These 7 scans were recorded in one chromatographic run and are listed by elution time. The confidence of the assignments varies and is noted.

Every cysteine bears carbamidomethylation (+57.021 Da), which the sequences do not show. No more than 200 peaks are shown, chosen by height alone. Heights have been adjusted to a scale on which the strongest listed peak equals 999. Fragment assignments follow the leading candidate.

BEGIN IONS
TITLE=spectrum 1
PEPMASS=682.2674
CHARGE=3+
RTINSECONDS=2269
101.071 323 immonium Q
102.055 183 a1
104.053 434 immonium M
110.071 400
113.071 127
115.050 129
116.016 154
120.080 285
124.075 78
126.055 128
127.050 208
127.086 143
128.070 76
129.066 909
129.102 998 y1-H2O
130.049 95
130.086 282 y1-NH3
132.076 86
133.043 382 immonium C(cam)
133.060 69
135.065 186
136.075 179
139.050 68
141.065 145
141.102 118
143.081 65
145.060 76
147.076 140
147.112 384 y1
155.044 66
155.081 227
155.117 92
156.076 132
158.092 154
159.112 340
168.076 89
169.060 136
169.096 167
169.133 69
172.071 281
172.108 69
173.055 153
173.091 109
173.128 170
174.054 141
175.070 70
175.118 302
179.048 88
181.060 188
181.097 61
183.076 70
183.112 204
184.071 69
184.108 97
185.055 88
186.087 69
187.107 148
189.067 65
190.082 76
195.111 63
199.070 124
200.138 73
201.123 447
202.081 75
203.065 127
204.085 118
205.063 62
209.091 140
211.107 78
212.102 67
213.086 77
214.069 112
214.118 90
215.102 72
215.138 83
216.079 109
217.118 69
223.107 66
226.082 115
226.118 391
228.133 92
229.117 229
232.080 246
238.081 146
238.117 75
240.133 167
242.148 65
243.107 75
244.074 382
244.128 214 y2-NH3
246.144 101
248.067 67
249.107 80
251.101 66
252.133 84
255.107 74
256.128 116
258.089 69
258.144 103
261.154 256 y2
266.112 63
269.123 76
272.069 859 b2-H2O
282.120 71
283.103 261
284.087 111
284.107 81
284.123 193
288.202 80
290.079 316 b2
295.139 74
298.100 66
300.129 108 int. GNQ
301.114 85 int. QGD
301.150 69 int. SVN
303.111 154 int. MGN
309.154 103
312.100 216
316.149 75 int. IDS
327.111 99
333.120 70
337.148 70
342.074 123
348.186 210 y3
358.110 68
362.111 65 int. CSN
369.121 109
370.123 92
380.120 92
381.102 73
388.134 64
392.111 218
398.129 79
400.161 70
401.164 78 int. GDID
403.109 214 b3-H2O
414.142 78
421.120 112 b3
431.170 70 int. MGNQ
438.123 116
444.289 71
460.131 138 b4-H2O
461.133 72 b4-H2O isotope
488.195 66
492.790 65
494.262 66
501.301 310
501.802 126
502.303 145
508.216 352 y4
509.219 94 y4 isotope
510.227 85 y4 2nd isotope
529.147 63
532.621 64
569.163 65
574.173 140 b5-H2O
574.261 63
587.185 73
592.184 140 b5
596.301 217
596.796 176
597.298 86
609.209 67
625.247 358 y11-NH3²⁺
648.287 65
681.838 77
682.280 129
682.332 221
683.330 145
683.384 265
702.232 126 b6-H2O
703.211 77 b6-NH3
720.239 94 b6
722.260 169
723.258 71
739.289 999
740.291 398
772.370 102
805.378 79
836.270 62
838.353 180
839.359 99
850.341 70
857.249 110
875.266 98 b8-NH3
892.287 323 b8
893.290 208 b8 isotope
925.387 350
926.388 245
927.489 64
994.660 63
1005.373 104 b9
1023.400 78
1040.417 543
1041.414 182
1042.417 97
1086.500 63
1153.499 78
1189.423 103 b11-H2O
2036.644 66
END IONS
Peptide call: ECMGNQGDIDSVNN(deam)CSNK via the M+2 peak, 0.65 or ECMGNQGDIDSVN(deam)NCSNK via the M+2 peak, 0.25
Protein's organism: Brugia malayi; Precursor neutral mass: 2043.780 Da (M+2 peak)

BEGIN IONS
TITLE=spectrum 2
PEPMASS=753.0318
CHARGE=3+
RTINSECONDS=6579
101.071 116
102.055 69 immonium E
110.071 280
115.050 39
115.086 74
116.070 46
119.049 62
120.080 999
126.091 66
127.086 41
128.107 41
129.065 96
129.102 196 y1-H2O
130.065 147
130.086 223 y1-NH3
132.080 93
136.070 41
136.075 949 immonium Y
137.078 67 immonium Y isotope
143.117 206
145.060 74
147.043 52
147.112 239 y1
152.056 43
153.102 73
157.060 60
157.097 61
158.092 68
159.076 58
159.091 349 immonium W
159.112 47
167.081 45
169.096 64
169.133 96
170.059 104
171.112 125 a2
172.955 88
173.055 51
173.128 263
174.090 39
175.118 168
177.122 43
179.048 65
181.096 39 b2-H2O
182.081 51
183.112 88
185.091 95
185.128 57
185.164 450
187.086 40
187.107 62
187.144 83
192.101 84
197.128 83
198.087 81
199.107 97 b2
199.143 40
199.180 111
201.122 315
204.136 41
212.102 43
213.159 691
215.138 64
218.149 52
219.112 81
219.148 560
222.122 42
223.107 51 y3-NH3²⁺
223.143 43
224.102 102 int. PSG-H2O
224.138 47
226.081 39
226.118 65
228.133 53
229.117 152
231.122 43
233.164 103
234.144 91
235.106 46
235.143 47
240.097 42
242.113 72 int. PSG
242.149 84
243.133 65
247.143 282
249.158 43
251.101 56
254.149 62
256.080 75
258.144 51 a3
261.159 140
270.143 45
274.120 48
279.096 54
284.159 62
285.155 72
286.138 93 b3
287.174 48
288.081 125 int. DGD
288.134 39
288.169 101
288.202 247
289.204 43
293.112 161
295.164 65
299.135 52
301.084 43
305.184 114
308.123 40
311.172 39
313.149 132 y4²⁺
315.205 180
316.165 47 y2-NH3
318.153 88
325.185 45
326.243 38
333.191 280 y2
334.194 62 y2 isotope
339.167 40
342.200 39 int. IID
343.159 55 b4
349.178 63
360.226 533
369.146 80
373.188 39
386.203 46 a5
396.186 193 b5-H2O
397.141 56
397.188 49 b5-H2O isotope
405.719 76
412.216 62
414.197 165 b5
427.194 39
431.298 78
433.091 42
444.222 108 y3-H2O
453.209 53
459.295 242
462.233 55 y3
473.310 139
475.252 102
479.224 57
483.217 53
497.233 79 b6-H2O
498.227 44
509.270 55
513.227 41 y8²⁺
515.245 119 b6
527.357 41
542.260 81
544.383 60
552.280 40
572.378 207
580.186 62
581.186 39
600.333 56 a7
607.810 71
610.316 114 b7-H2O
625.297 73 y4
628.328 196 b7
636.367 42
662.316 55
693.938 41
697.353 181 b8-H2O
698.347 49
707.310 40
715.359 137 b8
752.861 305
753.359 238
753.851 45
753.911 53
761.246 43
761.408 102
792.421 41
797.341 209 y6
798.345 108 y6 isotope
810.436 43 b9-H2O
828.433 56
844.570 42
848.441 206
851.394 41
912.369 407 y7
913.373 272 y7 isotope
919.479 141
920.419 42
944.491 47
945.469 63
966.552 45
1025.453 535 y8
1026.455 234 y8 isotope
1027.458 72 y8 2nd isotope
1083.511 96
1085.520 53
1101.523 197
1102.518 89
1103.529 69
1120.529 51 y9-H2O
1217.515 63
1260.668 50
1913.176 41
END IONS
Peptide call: TPSGATISIN(deam)SSIIDGDYEWK via the M+2 peak, 0.85
Precursor neutral mass: 2256.074 Da (M+2 peak)

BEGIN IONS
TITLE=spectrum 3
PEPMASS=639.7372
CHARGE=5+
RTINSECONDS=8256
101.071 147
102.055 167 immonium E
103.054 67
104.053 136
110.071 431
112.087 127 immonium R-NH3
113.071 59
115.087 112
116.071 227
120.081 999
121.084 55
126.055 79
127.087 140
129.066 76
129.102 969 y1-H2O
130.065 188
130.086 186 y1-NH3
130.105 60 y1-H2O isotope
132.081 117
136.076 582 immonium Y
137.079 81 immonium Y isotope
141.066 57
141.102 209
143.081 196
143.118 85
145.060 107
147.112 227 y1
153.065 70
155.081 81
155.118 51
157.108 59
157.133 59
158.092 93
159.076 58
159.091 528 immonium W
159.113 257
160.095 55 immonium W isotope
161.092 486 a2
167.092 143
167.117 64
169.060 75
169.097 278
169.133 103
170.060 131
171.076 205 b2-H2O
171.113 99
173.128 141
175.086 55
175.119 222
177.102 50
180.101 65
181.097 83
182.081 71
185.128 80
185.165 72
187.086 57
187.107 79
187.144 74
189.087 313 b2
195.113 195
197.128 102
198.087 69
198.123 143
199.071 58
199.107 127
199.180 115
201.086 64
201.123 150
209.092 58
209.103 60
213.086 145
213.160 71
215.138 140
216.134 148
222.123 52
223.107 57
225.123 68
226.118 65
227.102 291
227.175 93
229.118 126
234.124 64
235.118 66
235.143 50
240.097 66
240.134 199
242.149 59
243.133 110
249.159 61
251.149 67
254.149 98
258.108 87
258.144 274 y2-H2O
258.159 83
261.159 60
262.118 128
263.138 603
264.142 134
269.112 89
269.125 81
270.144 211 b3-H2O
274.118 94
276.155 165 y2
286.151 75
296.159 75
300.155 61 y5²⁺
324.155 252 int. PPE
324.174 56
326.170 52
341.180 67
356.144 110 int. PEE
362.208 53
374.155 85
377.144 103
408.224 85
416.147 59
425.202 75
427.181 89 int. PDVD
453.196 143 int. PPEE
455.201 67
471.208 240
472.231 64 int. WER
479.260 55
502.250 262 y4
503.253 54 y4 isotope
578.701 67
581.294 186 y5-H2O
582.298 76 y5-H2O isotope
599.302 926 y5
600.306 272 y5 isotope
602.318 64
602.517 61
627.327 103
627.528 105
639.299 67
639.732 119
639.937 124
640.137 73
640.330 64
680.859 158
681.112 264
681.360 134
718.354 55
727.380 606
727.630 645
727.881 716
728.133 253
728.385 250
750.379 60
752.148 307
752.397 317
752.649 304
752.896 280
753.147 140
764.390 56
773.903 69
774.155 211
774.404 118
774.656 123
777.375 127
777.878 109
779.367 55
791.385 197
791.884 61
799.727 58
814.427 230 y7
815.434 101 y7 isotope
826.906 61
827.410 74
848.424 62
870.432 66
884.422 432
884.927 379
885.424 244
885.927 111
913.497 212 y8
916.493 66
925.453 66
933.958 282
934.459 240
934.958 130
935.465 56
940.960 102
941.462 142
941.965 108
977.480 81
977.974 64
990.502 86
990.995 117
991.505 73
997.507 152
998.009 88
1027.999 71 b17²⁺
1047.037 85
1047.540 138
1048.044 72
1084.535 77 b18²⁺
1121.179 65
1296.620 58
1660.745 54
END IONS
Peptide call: TSVWERPPELYNRPDVDLLVSKPPEEK via the M+1 peak, 0.90
Protein's organism: Brugia malayi; Precursor neutral mass: 3193.650 Da (M+1 peak)

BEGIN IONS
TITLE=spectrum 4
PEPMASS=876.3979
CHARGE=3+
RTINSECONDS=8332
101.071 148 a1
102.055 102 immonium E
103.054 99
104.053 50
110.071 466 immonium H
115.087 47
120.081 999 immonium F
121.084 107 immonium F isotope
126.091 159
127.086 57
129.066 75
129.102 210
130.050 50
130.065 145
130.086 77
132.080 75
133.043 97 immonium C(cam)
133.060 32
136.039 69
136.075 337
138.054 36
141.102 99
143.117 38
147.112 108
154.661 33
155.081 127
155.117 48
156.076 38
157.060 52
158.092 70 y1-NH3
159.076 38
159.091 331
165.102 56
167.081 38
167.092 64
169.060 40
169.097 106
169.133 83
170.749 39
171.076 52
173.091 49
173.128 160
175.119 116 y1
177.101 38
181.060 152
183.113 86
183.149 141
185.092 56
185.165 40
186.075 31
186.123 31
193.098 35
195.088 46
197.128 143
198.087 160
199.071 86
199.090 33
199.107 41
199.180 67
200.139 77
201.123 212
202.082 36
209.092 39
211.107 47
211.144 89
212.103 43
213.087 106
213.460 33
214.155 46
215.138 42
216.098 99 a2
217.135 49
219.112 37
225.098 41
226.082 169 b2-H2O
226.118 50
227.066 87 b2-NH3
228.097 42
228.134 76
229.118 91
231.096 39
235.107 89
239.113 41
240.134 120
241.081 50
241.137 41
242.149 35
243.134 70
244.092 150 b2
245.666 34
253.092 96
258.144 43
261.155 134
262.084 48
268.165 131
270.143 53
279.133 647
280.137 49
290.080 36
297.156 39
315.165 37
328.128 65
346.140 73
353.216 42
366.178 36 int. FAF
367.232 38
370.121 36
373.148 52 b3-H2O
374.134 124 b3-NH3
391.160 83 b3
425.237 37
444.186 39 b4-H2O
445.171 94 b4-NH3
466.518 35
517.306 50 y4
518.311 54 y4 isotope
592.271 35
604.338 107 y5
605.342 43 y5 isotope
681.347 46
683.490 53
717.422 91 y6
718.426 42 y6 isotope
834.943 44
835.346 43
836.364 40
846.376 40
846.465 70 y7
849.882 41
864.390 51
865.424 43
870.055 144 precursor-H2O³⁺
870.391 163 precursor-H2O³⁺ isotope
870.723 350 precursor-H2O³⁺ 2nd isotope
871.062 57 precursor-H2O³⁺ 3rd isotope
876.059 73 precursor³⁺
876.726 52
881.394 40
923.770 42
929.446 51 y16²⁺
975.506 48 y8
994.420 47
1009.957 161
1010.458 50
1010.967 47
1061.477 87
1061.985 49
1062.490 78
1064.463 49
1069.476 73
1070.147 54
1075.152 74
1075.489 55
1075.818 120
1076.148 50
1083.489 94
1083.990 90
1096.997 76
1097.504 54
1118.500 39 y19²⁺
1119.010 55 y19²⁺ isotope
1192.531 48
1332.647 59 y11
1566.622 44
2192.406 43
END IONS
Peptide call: QDFAFCESATHDLEEELSTIQR via the M+1 peak, 0.90
Protein's organism: Brugia malayi; Precursor neutral mass: 2626.172 Da (M+1 peak)

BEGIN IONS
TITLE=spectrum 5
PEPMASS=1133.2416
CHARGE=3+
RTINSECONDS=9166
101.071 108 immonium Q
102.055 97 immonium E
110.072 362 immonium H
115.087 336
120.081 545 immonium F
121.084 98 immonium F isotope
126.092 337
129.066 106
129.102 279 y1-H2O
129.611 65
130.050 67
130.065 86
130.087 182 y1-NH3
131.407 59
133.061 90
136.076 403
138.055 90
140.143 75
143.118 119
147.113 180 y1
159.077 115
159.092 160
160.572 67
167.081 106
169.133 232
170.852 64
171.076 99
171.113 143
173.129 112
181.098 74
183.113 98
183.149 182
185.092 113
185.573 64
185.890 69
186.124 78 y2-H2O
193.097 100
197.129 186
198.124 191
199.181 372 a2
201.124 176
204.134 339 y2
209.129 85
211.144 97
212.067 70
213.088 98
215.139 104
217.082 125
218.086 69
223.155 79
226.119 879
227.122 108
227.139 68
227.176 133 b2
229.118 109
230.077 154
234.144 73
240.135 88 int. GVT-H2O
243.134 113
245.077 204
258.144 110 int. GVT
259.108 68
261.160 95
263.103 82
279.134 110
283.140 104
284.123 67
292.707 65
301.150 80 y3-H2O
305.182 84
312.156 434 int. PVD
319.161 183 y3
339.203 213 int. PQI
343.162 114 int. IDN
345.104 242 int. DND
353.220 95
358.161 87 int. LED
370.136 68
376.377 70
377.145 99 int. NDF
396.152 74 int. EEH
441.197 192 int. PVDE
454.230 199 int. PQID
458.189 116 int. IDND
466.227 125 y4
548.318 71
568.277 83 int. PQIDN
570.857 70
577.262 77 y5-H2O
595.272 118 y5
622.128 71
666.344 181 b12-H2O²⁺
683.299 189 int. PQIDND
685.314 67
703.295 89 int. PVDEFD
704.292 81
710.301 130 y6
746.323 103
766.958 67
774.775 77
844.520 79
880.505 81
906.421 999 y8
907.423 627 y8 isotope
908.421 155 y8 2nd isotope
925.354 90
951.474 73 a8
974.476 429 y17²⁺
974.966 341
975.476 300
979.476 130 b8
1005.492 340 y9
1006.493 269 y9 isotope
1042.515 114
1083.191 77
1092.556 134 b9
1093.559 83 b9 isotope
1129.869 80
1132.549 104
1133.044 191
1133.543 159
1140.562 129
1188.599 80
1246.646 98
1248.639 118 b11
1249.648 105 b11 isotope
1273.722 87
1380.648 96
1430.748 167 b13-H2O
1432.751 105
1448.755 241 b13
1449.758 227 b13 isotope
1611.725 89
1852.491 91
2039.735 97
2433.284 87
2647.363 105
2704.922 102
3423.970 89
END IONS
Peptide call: LLEDIEEHLGVTVPQIDNDFIVPVDEFDGK via the M+2 peak, 0.90
Protein's organism: Brugia malayi; Precursor neutral mass: 3396.703 Da (M+2 peak)

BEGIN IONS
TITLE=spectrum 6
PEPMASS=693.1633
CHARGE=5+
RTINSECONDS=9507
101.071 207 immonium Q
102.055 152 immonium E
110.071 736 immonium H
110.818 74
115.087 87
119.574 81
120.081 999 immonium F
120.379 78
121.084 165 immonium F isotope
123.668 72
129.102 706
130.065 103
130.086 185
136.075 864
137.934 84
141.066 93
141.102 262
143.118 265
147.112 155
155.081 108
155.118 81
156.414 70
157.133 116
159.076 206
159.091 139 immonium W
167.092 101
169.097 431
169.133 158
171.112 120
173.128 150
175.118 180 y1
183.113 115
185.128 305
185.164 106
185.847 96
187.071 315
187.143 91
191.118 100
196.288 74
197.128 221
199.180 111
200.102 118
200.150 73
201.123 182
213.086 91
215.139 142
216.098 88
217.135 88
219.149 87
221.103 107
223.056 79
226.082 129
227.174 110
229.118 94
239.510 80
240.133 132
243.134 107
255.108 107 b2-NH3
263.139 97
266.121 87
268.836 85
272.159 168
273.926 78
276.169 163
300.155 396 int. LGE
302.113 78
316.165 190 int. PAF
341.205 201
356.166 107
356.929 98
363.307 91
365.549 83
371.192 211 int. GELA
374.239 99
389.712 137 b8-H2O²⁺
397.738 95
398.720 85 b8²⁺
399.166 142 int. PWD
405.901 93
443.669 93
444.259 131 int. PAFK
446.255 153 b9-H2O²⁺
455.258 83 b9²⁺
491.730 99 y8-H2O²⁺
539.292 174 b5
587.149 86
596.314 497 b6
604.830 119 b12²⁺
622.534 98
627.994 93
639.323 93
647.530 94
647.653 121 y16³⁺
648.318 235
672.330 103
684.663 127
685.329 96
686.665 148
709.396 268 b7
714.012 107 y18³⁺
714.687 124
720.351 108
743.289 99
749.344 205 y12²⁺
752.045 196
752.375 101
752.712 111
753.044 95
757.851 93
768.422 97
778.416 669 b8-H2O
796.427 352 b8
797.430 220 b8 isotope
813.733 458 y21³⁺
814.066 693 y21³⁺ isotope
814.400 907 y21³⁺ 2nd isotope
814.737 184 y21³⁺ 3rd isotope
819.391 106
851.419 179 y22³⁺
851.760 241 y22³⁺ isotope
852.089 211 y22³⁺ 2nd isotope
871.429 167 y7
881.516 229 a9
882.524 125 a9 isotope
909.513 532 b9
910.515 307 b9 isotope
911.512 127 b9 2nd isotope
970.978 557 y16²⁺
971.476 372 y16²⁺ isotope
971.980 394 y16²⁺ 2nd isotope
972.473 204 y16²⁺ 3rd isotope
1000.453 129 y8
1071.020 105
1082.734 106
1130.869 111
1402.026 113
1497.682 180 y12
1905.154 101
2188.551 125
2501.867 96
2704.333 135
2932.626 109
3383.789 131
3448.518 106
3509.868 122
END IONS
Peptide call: DRAPVGLSLLGELAQPAFKPWDVEHCNATLR via the M+1 peak, 0.90
Precursor neutral mass: 3460.780 Da (M+1 peak)

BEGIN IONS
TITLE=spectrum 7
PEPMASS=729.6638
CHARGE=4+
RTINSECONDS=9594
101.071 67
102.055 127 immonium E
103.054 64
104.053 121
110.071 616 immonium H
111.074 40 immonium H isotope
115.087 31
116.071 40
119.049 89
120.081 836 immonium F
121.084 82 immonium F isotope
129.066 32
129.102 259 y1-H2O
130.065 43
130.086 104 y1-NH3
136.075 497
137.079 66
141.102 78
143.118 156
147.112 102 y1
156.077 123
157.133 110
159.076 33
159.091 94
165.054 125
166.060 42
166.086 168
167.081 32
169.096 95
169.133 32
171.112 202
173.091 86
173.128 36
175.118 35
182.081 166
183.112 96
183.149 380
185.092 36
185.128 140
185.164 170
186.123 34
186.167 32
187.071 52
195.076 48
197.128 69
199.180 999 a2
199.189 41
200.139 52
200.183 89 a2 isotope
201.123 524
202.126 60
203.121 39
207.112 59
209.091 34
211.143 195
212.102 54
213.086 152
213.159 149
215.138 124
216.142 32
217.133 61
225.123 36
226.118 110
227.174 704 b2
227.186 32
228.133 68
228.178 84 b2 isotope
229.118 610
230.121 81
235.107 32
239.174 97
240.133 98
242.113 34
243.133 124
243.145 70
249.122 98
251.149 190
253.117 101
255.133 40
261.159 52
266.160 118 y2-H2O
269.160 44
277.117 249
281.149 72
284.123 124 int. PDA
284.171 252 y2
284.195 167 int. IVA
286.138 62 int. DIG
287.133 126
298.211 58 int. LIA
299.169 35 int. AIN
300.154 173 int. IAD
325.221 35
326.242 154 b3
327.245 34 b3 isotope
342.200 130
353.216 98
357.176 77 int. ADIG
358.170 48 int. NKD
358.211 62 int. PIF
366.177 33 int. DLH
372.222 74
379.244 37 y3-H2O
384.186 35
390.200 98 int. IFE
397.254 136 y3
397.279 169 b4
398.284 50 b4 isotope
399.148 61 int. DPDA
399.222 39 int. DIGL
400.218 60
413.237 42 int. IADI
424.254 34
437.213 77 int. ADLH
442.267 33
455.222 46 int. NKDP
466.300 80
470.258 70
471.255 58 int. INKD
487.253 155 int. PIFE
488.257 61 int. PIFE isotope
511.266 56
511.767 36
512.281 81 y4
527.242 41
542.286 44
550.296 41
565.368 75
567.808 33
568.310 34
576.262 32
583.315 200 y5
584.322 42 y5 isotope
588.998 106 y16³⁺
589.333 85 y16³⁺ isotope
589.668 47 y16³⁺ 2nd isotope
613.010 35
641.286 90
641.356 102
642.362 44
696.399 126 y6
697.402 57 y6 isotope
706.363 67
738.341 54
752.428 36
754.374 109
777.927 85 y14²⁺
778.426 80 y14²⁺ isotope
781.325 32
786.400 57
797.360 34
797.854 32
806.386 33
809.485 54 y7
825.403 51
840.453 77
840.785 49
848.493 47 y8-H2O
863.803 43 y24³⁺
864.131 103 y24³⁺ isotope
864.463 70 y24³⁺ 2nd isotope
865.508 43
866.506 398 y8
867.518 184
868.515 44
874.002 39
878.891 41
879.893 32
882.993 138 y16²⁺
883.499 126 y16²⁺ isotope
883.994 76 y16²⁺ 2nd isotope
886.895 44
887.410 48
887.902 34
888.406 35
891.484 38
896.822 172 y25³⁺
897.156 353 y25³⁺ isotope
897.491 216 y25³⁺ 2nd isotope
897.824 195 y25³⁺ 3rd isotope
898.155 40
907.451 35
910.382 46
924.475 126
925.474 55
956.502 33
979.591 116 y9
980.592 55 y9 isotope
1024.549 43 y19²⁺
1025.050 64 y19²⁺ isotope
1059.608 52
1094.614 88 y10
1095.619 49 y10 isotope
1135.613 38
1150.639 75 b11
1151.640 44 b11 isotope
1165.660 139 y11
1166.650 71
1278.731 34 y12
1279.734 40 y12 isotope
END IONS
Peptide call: IIVAINKDPDAPIFEIADIGLIADLHK via the M+1 peak, 0.99
Protein's organism: Brugia malayi; Precursor neutral mass: 2914.626 Da (M+1 peak)

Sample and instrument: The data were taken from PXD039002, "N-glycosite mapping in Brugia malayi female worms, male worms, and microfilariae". The sample was sourced from Brugia malayi. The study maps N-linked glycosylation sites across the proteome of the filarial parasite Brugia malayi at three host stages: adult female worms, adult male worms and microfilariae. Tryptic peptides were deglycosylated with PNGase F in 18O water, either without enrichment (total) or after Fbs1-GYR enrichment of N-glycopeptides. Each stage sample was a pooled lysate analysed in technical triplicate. Sample details: material: microfilariae; time: microfilariae; treatment: PNGase F deglycosylation in 18O water; extract: total tryptic peptides (no enrichment). The peptides come from proteins digested with trypsin. Measured on Q Exactive (HCD).